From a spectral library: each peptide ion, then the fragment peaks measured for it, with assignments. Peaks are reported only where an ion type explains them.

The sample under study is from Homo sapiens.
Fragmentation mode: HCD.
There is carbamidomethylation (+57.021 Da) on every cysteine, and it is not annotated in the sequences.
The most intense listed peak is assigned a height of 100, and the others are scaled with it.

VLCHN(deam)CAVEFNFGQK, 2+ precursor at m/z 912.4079
129.102 59 y1-H2O+
130.086 12 y1-NH3+
133.042 32 Imm-C(cam)
147.112 36 y1+
185.164 11 a2+
253.092 11 internal HN(deam)
257.160 9 y2-H2O+
258.142 11 y2-NH3+
270.101 12 internal CH-CO
298.096 42 internal CH
332.192 50 y3+
373.187 29 b3+
413.121 27 internal CHN(deam)
479.261 57 y4+
482.251 37 a4+
510.249 42 b4+
593.302 26 y5+
625.275 55 b5+
726.323 71 y12++
740.367 49 y6+
757.307 10 a6+
785.304 13 b6+
797.333 10 y13-H2O++
797.825 11 y13-NH3++
806.332 62 y13++
856.340 29 b7+
869.408 53 y7+
903.901 27 parent-NH3++
955.408 39 b8+
968.476 21 y8+
1039.514 31 y9+
1084.447 27 b9+
1199.543 71 y10+
1231.516 31 b10+
1314.572 100 y11+
1345.569 26 b11+
1451.625 25 y12+
Probability correct: 0.90

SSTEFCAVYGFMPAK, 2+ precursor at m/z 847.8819
120.081 58 Imm-F
129.102 26 y1-H2O+
130.086 10 y1-NH3+
136.075 10 Imm-Y
147.076 4 a2+
147.113 39 y1+
200.139 24 y2-H2O+
213.085 7 internal TE-H2O
218.147 6 y2+
231.097 11 internal TE
258.107 32 b3-H2O+
277.119 8 internal EF
297.192 5 y3-H2O+
315.202 100 y3+
387.153 24 b4-H2O+
405.164 8 b4+
446.242 33 y4+
650.337 14 y6+
813.393 65 y7+
912.462 14 y8+
983.501 27 y9+
1143.530 50 y10+
1290.594 12 y11+
Probability correct: 0.99